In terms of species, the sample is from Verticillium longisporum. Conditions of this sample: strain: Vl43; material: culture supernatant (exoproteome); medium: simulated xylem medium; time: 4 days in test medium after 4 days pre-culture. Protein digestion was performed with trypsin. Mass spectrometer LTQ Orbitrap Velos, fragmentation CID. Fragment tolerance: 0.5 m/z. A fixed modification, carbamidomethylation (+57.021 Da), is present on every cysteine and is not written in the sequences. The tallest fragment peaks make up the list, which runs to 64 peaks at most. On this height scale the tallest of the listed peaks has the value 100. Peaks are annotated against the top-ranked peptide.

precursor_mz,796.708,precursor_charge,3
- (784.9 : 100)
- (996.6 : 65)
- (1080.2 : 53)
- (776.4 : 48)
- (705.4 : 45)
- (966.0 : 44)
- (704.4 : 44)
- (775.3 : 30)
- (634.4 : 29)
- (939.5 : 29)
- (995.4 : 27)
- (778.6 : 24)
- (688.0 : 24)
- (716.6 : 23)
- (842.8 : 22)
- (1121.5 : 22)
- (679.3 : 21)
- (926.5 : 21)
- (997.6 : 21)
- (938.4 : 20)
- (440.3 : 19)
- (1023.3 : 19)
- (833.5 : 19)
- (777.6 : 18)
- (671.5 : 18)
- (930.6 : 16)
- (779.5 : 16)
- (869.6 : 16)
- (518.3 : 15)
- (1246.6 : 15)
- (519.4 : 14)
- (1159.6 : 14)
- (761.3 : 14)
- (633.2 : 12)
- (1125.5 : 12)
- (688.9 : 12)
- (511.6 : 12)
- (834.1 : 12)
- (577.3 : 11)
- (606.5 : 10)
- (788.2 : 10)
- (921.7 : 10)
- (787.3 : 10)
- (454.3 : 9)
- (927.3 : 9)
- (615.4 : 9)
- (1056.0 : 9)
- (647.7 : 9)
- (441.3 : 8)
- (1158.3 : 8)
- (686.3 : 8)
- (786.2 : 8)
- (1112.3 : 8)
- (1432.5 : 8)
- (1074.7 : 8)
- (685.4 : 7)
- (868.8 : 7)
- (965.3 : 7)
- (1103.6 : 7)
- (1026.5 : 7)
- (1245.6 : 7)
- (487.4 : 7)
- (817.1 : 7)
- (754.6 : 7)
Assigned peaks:
634.4	y6
705.4	y7
776.4	y8
939.5	y9
996.6	y10
1159.6	y11
1246.6	y12
930.6	y17++
966.0	y18++
1080.2	y20++
842.8	b15++
1121.5	b21++
440.3	b4-H2O
1026.5	b9-NH3
1125.5	b10-NH3
606.5	b11-H2O++
688.0	b12-H2O++
716.6	b13-H2O++
833.5	b15-H2O++
926.5	b17-H2O++
1056.0	b20-H2O++
777.6	y8 iso1
997.6	y10 iso1
First choice: QTLDACKPEVSYGYAADGN(+0.98)SIK - 70% or something else - 30%